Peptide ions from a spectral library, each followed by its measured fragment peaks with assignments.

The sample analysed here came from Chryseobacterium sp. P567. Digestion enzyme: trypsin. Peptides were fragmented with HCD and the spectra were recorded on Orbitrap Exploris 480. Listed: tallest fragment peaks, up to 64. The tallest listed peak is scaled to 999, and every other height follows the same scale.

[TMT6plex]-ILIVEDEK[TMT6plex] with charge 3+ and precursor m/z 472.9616
[110.071,402]
[120.081,180]
[136.076,208]
[155.082,44]
[159.092,58]
[175.156,42]
[181.061,52]
[199.071,68]
[201.124,54] = VE-CO internal
[202.078,231]
[213.087,57]
[217.082,53] = ED-CO internal
[227.067,70] = ED-H2O internal
[229.118,53] = VE internal
[230.170,688] = cleaved tag
[244.158,94] = y2-H2O²⁺
[245.077,51] = ED internal
[257.171,122]
[263.147,71]
[305.182,78]
[313.244,44]
[315.260,122] = a1
[330.270,43]
[331.218,100]
[343.255,357] = b1
[344.213,88]
[359.214,134]
[360.216,147]
[376.276,974] = y1
[386.261,51]
[426.245,66]
[428.344,51] = a2
[431.285,42]
[445.263,227]
[445.305,86]
[456.339,881] = b2
[459.277,209]
[467.764,127]
[475.344,130]
[476.769,60]
[487.308,136] = y2-H2O
[489.361,43]
[505.319,341] = y2
[513.335,162]
[541.430,85] = a3
[555.333,53]
[569.423,999] = b3
[570.309,47]
[573.344,62]
[574.412,85]
[609.356,152]
[620.346,366] = y3
[656.382,71]
[658.398,105]
[659.401,147]
[668.491,274] = b4
[671.357,87]
[674.392,163]
[676.398,55]
[699.352,153]
[731.378,141] = y4-H2O
[749.388,256] = y4
[790.431,44]
[856.499,58]
Probability: 99%

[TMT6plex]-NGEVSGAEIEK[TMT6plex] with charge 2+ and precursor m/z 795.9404
[136.076,123]
[147.113,94]
[159.307,39]
[175.156,41]
[176.159,46]
[188.159,63]
[202.078,671]
[230.170,999] = cleaved tag
[246.180,41]
[247.197,37]
[273.211,33]
[301.208,79]
[316.218,95] = a1
[344.213,270] = b1
[376.276,523] = y1
[378.199,81]
[401.235,107] = b2
[409.243,48]
[413.717,100]
[502.284,139] = a3
[505.318,298] = y2
[527.302,38]
[530.277,639] = b3
[530.326,42]
[535.257,38]
[591.801,134]
[601.351,123] = a4
[618.402,347] = y3
[629.346,339] = b4
[641.348,59]
[716.377,188] = b5
[729.438,37] = y4-H2O
[747.445,143] = y4
[755.388,89] = b6-H2O
[772.932,58]
[773.397,169] = b6
[780.932,37]
[786.936,262] = parent-H2O²⁺
[787.427,412] = parent-NH3²⁺
[816.438,50] = a7
[818.477,116] = y5
[826.425,59] = b7-H2O
[844.433,186] = b7
[875.502,230] = y6
[945.484,74] = a8
[955.467,92] = b8-H2O
[962.534,494] = y7
[973.477,405] = b8
[1061.604,247] = y8
[1069.508,183]
[1086.562,201] = b9
[1182.589,69]
[1187.605,37] = a10
[1190.639,60] = y9
[1215.605,308] = b10
[1233.613,109]
[1247.667,222] = y10
[1361.714,229]
[1415.731,120]
[1416.724,134]
[1418.729,69]
[1432.750,313]
[1433.750,905]
[1436.761,321]
Probability: 99%

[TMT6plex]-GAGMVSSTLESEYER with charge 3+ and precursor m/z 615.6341
[116.070,44]
[125.071,31]
[136.076,115] = imm. Y
[153.066,63]
[158.092,44] = y1-NH3
[171.076,76]
[175.119,285] = y1
[187.108,35] = VS internal
[187.144,109] = TL-CO internal
[199.071,35] = ES-H2O internal
[202.078,140]
[215.139,75] = TL internal
[217.082,39] = ES internal
[230.170,94] = cleaved tag
[238.155,59]
[239.113,52]
[240.098,70]
[243.134,44] = LE internal
[258.108,51]
[269.124,38]
[287.135,53] = y2-NH3
[293.113,46] = EY internal
[304.162,47] = y2
[323.183,64]
[328.114,32]
[358.229,61] = b2
[366.699,93]
[376.276,70]
[415.250,380] = b3
[425.194,46]
[450.198,44] = y3-NH3
[467.225,158] = y3
[505.319,76]
[517.282,32]
[518.296,201] = a4
[546.291,999] = b4
[576.357,59]
[596.268,75] = y4
[617.366,90] = a5
[645.359,392] = b5
[683.299,399] = y5
[700.320,55]
[714.380,76] = b6-H2O
[732.391,158] = b6
[794.329,75] = y6-H2O
[795.333,104]
[801.411,111] = b7-H2O
[812.341,419] = y6
[819.422,46] = b7
[820.426,52]
[902.459,108] = b8-H2O
[903.462,122] = b8-H2O+i
[920.469,51] = b8
[921.474,69]
[925.425,171] = y7
[926.429,218]
[1026.474,64] = y8
[1027.473,79] = y8+i
[1078.487,51]
[1113.505,36] = y9
[1114.509,59]
[1165.520,36]
[1200.538,32] = y10
[1201.540,67]
Probability: 99%

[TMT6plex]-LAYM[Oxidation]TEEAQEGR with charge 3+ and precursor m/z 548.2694
[110.071,258]
[136.076,310] = imm. Y
[158.093,54] = y1-NH3
[175.119,93] = y1
[183.076,32]
[184.097,38]
[185.092,37]
[200.103,48] = AQ internal
[202.078,246]
[203.103,48] = TE-CO internal
[213.087,65] = TE-H2O internal
[215.114,32] = y2-NH3
[230.170,143] = cleaved tag
[231.080,63]
[231.098,70] = TE internal
[232.141,236] = y2
[241.082,55]
[267.109,70]
[315.260,39] = a1
[326.147,34]
[331.219,37]
[343.254,132] = b1
[358.222,70]
[361.183,150] = y3
[362.700,70]
[367.227,75]
[372.219,118]
[376.276,107]
[378.140,39]
[381.223,31]
[386.297,38] = a2
[404.217,59]
[414.292,648] = b2
[422.742,141]
[436.740,56]
[454.742,52]
[468.739,36]
[472.216,85] = y4-NH3
[489.242,177] = y4
[501.262,35]
[504.335,44]
[514.930,38]
[520.936,31]
[539.300,125]
[560.279,420] = y5
[572.397,84]
[577.355,999] = b3
[591.331,64]
[594.384,33]
[660.392,89] = b4-CH4SO
[671.312,113] = y6-H2O
[672.299,32] = y6-NH3
[678.402,84]
[689.322,519] = y6
[714.351,39]
[724.390,190] = b4
[800.352,120] = y7-H2O
[802.415,40]
[807.427,51] = b5-H2O
[818.364,185] = y7
[825.435,52] = b5
[829.498,68]
[919.410,218] = y8
[958.541,32]
Probability: 99%